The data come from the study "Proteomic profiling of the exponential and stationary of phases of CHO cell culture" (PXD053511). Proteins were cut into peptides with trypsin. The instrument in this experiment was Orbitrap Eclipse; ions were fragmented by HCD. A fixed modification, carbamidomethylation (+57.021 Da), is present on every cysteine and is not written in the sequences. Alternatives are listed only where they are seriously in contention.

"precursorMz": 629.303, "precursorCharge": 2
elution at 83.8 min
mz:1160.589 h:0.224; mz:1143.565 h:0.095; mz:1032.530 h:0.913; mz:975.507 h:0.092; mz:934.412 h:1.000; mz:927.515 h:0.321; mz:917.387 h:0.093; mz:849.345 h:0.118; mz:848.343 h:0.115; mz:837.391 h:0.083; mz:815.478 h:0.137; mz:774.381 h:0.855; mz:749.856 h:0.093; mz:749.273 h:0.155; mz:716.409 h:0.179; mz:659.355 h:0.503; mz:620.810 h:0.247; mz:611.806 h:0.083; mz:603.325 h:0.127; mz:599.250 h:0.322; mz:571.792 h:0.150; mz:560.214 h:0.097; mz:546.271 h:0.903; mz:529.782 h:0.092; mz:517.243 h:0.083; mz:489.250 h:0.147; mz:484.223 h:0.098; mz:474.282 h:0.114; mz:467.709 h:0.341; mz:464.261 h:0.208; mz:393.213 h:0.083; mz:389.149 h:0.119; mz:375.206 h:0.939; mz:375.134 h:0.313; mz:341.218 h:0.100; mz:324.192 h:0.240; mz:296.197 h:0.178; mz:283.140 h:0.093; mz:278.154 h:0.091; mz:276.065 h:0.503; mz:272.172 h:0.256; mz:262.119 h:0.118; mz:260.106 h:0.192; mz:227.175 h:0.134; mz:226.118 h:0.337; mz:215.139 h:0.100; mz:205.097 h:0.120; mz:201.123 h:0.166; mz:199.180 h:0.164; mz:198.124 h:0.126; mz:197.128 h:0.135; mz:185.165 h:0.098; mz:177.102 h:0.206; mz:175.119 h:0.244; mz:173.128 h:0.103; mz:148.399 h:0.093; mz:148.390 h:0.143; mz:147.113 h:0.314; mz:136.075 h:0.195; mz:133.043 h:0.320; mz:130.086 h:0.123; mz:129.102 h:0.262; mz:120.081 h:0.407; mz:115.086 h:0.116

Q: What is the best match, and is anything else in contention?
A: [Gln->pyro-Glu]-QLVCDLGNPMK - 99%

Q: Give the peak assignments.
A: 129.10 (y1-H2O), 130.09 (y1-NH3), 133.04 (imm(C(cam))), 147.11 (y1), 197.13 (a2), 260.11 (int(VC)), 276.07 (int(CD)), 278.15 (y2), 296.20 (a3), 324.19 (b3), 375.13 (int(VCD)), 375.21 (y3), 389.15 (int(CDL)), 467.71 (y8²⁺), 484.22 (b4), 489.25 (y4), 517.24 (y9²⁺), 546.27 (y5), 599.25 (b5), 659.36 (y6), 774.38 (y7), 917.39 (y8-NH3), 934.41 (y8)